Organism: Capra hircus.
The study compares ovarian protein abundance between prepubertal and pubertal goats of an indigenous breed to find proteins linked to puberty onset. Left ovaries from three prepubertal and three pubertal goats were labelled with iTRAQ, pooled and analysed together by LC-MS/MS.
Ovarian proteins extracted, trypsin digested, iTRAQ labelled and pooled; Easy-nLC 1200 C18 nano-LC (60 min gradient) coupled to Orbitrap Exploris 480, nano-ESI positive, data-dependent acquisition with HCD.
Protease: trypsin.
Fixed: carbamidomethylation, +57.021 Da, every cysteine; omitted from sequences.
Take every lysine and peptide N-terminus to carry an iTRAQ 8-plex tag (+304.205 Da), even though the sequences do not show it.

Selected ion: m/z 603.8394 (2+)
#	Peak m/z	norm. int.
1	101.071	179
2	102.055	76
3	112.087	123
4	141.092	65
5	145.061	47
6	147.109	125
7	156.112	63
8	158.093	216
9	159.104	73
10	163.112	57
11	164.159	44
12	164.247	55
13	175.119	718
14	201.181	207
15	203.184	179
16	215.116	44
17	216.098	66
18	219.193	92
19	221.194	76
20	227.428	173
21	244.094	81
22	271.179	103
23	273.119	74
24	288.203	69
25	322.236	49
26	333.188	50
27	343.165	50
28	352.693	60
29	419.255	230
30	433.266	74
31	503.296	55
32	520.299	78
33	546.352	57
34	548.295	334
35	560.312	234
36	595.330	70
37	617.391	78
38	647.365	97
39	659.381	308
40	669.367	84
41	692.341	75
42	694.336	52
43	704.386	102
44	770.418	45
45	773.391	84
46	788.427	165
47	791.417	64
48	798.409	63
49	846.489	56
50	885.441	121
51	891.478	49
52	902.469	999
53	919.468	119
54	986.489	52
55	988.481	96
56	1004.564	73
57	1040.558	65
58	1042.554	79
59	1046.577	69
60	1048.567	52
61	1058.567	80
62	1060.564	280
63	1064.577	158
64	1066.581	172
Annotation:
175.119  y1
288.203  y2
503.296  y4
560.312  y5
659.381  y6
788.427  y7
419.255  b1
548.295  b2
647.365  b3
704.386  b4
791.417  b5
919.468  b6
158.093  y1-NH3
271.179  y2-NH3
770.418  y7-H2O
520.299  a2
891.478  a6
595.330  p-NH3^2
145.061  internal-GS
216.098  internal-SQ
273.119  internal-GSQ
101.071  immonium Q
102.055  immonium E
112.087  immonium R-NH3
Rank 1: NEVGSQLR
Probability correct: 0.99
PTMs: only the fixed ones; Elemental formula: C43[13C]7H87N16[15N]O17; Precursor mass error: -2.4 ppm; Backbone bonds with an ion: 7 of 7; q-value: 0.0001; Measured neutral mass: 1205.664 Da